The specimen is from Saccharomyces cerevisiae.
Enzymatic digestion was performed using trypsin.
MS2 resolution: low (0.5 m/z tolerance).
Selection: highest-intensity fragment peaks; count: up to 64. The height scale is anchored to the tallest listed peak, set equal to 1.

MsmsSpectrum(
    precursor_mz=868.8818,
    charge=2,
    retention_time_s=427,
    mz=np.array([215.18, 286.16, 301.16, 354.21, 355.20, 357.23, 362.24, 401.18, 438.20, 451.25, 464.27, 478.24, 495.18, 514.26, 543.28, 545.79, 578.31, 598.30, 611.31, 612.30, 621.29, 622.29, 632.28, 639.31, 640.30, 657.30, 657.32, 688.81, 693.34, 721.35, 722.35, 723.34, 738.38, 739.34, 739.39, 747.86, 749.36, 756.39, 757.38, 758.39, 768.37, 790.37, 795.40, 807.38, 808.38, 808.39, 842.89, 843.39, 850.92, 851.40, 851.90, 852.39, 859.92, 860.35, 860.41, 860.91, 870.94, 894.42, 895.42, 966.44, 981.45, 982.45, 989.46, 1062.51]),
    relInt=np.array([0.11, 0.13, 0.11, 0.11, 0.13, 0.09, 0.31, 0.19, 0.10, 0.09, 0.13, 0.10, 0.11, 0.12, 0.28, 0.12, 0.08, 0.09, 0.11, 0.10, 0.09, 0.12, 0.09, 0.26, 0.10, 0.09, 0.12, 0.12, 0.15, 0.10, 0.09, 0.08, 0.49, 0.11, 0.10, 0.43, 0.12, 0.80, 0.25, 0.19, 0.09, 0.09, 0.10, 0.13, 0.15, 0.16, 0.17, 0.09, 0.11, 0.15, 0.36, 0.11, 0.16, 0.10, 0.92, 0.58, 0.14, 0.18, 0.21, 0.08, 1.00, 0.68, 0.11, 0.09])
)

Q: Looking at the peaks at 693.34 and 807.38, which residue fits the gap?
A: Observed difference: 114.04. Matching residue: asparagine (N). Residue mass: 114.04.

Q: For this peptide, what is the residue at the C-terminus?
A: Lysine, symbol K.

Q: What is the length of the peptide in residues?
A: It contains 16 residues.

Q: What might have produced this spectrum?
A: ELEGNNVSSNDSESQK
Probability correct: 99%

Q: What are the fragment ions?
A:
981.45 y9
756.39 b7
982.45 y9 isotope
738.38 b7-H2O
747.86 y14++
362.24 y3
543.28 b5
639.31 b6-H2O
757.38 b7 isotope
401.18 a4
894.42 y8
859.92 precursor-H2O++
693.34 y6
807.38 y7
657.32 b6
354.21 b3-H2O
215.18 a2
843.39 b8
790.37 y7-NH3
1062.51 y10-H2O
578.31 y5

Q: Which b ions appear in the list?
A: b5, b6, b7 and b8.

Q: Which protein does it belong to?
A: Chromatin-remodeling ATPase INO80 (INO80, P53115), residues 603 to 618.

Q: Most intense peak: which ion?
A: m/z 981.45 represents y9, namely the last 9 residues (SSNDSESQK), charge 1+.